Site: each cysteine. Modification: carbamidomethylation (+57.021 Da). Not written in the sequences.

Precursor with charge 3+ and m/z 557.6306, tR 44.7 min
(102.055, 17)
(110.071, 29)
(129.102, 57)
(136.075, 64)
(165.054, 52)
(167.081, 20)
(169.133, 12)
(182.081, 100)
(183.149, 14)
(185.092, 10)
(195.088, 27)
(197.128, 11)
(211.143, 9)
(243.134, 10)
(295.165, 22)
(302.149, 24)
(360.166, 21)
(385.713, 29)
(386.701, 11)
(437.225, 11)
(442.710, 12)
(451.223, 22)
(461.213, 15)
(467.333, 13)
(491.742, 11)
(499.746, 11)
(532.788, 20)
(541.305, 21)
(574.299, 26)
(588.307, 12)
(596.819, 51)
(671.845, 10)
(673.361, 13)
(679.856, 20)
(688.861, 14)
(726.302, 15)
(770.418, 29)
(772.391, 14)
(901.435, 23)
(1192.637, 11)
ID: KKPLPGNAEEQPSLY
Estimated probability: 0.90
Mods: none
Elemental formula: C75H119N19O24
Calculated mass: 1669.8675 Da
Precursor mass error: +1.5 ppm
Backbone bonds with an ion: 6 of 14
Protein match: Novel acetylcholine receptor chaperone (TMEM35A, Q53FP2)
Position in protein: 142-156
Species: Homo sapiens
Residues whose order the peaks leave open: P3-L4, P5-E10, P12-S13
Peak identities:
- 102.06: immonium E
- 129.10: b2^2+
- 136.08: immonium Y
- 167.08: internal-PS-H2O
- 182.08: y1
- 183.15: internal-PL-CO
- 185.09: internal-PS
- 211.14: internal-PL
- 295.17: y2
- 467.33: b4
- 532.79: b10^2+
- 588.31: b11-NH3^2+
- 596.82: b11^2+
- 679.86: b13-H2O^2+
- 688.86: b13^2+
- 1192.64: b11

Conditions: Organism of origin: Homo sapiens. Sample details: material: prefrontal cortex, sarkosyl-insoluble filament extract; clinical group: FTLD-TDP type C; extract: sarkosyl-insoluble, chymotrypsin digest; fraction: 2. The peptides come from proteins digested with chymotrypsin. These are HCD spectra acquired on Q Exactive Plus.